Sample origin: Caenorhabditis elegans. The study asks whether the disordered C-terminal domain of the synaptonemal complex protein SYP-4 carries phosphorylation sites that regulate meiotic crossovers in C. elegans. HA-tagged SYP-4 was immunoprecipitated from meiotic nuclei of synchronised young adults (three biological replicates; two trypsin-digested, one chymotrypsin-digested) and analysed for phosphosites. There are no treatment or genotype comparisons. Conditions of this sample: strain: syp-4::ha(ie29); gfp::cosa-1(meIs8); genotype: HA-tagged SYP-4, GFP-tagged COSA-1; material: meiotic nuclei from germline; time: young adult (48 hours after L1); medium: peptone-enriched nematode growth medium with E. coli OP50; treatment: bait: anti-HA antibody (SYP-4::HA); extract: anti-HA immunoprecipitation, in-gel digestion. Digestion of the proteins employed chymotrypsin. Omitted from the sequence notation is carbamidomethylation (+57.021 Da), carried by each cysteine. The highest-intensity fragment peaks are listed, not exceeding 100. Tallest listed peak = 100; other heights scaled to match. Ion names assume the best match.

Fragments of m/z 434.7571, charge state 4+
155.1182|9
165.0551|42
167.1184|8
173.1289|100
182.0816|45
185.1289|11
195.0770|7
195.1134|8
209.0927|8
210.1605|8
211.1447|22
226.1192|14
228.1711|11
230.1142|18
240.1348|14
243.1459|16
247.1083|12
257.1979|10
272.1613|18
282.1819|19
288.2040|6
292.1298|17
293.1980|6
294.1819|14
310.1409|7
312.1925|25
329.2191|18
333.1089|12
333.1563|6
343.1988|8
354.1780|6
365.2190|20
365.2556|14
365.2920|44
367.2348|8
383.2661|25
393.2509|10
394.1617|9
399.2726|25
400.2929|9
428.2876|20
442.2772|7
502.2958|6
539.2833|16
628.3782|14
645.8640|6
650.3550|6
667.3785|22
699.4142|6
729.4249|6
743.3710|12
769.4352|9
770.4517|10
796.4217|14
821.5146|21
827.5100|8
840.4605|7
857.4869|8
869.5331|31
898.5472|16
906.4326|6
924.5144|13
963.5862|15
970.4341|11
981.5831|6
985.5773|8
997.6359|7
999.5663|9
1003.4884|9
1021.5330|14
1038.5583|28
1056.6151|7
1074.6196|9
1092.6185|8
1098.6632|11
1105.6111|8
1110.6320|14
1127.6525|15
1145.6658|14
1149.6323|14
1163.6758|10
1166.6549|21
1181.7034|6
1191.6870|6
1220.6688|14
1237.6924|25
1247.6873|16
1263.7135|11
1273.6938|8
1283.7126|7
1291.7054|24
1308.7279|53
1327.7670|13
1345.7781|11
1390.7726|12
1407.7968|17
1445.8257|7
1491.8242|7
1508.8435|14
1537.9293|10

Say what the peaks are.
- y(1), 182.0816
- y(2), 310.1409
- y(4), 539.2833
- y(5), 667.3785
- y(6), 796.4217
- y(7), 924.5144
- y(8), 1038.5583
- y(9), 1166.6549
- y(10), 1237.6924
- y(11), 1308.7279
- y(12), 1407.7968
- y(13), 1508.8435
- b(2), 228.1711
- b(3), 329.2191
- b(4), 428.2876
- y(2)-18, 292.1298
- y(3)-17, 394.1617
- y(5)-17, 650.3550
- y(8)-17, 1021.5330
- y(9)-17, 1149.6323
- y(10)-17, 1220.6688
- y(11)-17, 1291.7054
- y(11)-18^2, 645.8640
- y(12)-17, 1390.7726
- y(13)-17, 1491.8242
- b(2)-18, 210.1605
- b(2)-17, 211.1447
- b(3)-17, 312.1925
- a(4), 400.2929
- internal-TVA, 272.1613
- internal-TVAA, 343.1988
- internal-AKNK, 442.2772

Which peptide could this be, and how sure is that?
#1 KVTVAAKNKEKKTQY - 99%

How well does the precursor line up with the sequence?
The computed m/z is 434.7571; the error is therefore 0.0 ppm.

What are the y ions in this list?
y1, y2, y4, y5, y6, y7, y8, y9, y10, y11, y12 and y13.

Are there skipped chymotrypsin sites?
Count: 0.